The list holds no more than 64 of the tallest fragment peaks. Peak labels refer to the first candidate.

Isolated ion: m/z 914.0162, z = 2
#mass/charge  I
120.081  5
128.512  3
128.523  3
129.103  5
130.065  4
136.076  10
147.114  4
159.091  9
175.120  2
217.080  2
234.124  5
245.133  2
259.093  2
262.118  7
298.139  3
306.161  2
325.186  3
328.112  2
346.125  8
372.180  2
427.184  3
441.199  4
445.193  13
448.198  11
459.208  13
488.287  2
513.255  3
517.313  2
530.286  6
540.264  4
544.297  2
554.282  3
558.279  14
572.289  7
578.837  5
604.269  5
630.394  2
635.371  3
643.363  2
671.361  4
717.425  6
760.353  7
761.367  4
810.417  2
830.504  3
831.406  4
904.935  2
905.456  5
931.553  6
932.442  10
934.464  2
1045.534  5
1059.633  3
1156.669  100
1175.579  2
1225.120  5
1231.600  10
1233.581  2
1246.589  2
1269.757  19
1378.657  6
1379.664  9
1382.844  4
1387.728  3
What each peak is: 1156.669 [y10]; 1269.757 [y11]; 558.279 [b5]; 459.208 [SEEI internal]; 445.193 [b4]; 346.125 [SEE internal]; 530.286 [a5]; 717.425 [y6]; 931.553 [y8]; 578.837 [y10 2+]; 671.361 [b6]; 1382.844 [y12]; 540.264 [b5-H2O]; 298.139 [b3-H2O]; 830.504 [y7]; 1059.633 [y9]; 635.371 [y11 2+]; 427.184 [b4-H2O]; 630.394 [y5]; 175.120 [y1]; 259.093 [EE internal]; 217.080 [SE internal]; 643.363 [a6]; 328.112 [SEE-H2O internal]; 517.313 [y4]
Top hit: VSEEILPQTLSLLQTR, probability 0.99
Modifications: none | Precursor error: +1.6 ppm | Protein: Glycine dehydrogenase (decarboxylating) (gcvP, F0RED0) | Position in protein: 171-186 | Species: Cellulophaga lytica | Neutral mass: 1826.018 Da | Order taken from the database: V1-E4, L13-T15

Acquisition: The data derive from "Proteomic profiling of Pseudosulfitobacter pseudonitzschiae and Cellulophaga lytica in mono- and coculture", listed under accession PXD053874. Species in the dataset: Cellulophaga lytica and Pseudosulfitobacter pseudonitzschiae. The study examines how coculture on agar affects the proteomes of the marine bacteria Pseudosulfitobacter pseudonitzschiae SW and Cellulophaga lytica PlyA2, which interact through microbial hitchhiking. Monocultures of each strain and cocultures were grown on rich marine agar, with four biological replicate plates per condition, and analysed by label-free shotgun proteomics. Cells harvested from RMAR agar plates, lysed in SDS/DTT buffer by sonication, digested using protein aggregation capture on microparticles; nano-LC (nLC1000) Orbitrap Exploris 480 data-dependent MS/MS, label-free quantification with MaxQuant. For digestion, trypsin was used. Spectra were acquired by HCD fragmentation; the instrument was Orbitrap Exploris 480.